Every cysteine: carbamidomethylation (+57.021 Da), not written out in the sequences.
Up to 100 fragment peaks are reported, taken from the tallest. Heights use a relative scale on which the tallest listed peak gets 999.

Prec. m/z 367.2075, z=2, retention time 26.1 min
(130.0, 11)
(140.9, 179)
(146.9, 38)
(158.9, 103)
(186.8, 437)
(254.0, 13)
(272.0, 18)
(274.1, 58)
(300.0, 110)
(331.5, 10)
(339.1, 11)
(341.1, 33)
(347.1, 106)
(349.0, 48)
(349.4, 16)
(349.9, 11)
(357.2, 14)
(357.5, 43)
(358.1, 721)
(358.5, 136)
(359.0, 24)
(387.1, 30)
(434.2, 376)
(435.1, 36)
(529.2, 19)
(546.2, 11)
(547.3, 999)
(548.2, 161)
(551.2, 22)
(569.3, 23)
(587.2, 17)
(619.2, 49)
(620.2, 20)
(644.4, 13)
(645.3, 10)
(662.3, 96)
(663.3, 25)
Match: ADISSLK
ID confidence: 65%
Not ruled out: ADLSSLK (prob. 30%)
Observed mass: 732.400 Da
Interpreted peaks (best match): y1 (146.9), y3 (347.1), y4 (434.2), y5 (547.3), y5++ (274.1), y6 (662.3), b2 (186.8), b3 (300.0), b4 (387.1), b6 (587.2), b6-H2O (569.3), a2 (158.9), parent-H2O++ (358.1), y4 13C (435.1), y5 13C (548.2), y6 13C (663.3)

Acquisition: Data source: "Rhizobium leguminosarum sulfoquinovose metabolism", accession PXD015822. The material is from Rhizobium cf. leguminosarum. Sample details: material: whole cell lysate; treatment: sulfoquinovose. The protein sample was treated with trypsin for digestion. For these measurements the instrument was LTQ Orbitrap Elite and fragmentation was done by CID. Fragments were measured at unit resolution, so match them within 0.5 m/z.